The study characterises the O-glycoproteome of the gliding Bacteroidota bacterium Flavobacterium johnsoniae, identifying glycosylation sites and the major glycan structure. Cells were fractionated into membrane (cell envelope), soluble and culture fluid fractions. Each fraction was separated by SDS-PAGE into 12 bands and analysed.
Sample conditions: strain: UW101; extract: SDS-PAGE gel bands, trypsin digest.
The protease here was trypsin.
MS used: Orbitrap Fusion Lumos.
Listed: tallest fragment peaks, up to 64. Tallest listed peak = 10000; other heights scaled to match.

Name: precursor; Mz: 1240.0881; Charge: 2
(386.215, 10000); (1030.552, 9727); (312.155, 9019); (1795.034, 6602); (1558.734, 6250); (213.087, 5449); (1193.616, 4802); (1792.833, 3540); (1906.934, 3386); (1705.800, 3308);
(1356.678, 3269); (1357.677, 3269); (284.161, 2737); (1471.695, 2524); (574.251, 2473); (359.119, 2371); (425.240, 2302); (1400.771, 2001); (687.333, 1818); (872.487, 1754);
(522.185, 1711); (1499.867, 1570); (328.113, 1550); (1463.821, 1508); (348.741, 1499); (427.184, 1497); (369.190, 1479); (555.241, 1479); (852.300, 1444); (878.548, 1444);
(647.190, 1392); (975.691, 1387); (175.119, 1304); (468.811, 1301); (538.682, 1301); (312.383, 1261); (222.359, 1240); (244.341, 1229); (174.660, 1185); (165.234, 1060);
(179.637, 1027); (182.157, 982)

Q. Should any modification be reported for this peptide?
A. No, none to report.

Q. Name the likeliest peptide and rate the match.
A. FDPDVLSFSDYYPFGMLVPNR
Conf.: 0.99
Could also be: none

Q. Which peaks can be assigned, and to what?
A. 175.12 -> y1 | 213.09 -> int DP | 312.16 -> int PDV | 328.11 -> int DPD | 369.19 -> y3-NH3 | 386.22 -> y3 | 425.24 -> int PDVL | 427.18 -> int DPDV | 574.25 -> b5 | 687.33 -> b6 | 1030.55 -> y9 | 1193.62 -> y10 | 1356.68 -> y11 | 1357.68 -> y11 isotope | 1471.70 -> y12 | 1558.73 -> y13 | 1705.80 -> y14 | 1792.83 -> y15

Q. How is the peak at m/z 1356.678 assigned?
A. You are looking at y11 at m/z 1356.678, which corresponds to the last 11 residues (YYPFGMLVPNR), charge 1+.

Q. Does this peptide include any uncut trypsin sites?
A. No site was missed.

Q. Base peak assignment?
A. The signal at m/z 386.215 corresponds to y3, namely the last 3 residues (PNR), charge 1+.